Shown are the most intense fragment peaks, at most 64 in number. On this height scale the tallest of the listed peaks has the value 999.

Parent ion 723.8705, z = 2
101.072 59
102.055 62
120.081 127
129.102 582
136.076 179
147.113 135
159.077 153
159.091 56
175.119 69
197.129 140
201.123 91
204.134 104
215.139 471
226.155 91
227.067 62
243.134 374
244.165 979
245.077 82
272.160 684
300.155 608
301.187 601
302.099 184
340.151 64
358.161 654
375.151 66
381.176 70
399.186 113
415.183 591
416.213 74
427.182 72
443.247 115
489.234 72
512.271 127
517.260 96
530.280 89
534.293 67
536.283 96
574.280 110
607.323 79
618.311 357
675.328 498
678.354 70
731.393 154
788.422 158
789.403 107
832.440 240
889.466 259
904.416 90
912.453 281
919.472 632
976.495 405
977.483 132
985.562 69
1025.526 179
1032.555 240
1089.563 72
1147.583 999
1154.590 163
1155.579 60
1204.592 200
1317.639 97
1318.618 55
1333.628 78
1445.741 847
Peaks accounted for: {"y1-H2O+": 129.10, "y1+": 147.11, "SA internal": 159.08, "TI-H2O internal": 197.13, "LS internal": 201.12, "TI internal": 215.14, "y2-H2O+": 226.16, "y2+": 244.17, "a2+": 272.16, "b2+": 300.16, "E(cam)D internal": 302.10, "TSAD internal": 375.15, "b3+": 415.18, "y5+": 517.26, "y6+": 618.31, "y7+": 731.39, "y8+": 832.44, "y9+": 919.47, "y10+": 1032.56, "y11+": 1147.58}
Candidate peptides:
1) LE(cam)DLSTITSADPK: 0.50
2) (cam)-LEDLSTITSADPK: 0.10
3) LED(cam)LSTITSADPK: 0.10
The site of the modification is ambiguous.

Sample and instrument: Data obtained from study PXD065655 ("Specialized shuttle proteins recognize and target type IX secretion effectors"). The sample was obtained from Flavobacterium johnsoniae. Digestion was done with trypsin. Which instrument? Q Exactive Plus. Processing: isotope clusters collapsed and converted to charge 1; other peaks left as measured.